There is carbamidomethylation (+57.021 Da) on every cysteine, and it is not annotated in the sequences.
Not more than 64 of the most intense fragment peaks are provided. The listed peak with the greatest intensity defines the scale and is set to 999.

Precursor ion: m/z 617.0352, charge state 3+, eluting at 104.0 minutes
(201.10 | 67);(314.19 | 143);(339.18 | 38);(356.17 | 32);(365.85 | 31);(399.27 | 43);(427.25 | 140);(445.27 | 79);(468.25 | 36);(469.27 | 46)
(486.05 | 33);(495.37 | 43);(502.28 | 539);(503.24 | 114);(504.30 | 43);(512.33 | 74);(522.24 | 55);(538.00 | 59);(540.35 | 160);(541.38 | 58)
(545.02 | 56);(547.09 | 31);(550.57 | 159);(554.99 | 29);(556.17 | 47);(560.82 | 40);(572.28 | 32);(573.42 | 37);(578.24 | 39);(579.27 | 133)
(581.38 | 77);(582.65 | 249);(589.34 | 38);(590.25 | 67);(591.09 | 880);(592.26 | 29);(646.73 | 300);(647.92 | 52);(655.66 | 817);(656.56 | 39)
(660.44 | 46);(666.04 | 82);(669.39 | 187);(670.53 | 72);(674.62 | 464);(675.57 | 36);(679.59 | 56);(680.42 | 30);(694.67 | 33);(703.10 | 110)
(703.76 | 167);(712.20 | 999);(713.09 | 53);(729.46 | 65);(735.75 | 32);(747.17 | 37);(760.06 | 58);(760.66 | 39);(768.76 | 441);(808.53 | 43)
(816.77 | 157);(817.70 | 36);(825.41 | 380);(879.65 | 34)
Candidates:
1) AELLLEPLKLNLGGNVR, confident, 99%
PTMs: none
Backbone bonds with an ion: 9 of 16
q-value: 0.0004
Peak identities: b2 (201.10), b3 (314.19), b4 (427.25), y4 (445.27), y5 (502.28), y5 isotope (503.24), b5 (540.35), b5 isotope (541.38), y15+++ (550.57), b10++ (560.82), y11++ (591.09), y12++ (655.66), b6 (669.39), b6 isotope (670.53), b12++ (674.62), b13++ or y13-H2O++ (703.10), y13++ (712.20), y7 (729.46), y14++ (768.76), y15++ (825.41), b8 (879.65)

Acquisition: organism=Gallus gallus. The study asks how the proteome of the hen egg vitelline membrane changes during 28 days of egg storage at 4 °C and at 20 °C. Membranes from freshly laid eggs and from stored eggs were pooled (six pools of four eggs per condition) and analysed by label-free GeLC-MS/MS in technical triplicate. Conditions of this sample: strain: Lohmann Tradition laying hens; material: egg vitelline membrane; time: 0 days (freshly laid); treatment: none (freshly laid). Peptides were produced with trypsin as the protease. Analysis was carried out on LTQ Orbitrap Velos. Fragment tolerance: 0.5 m/z.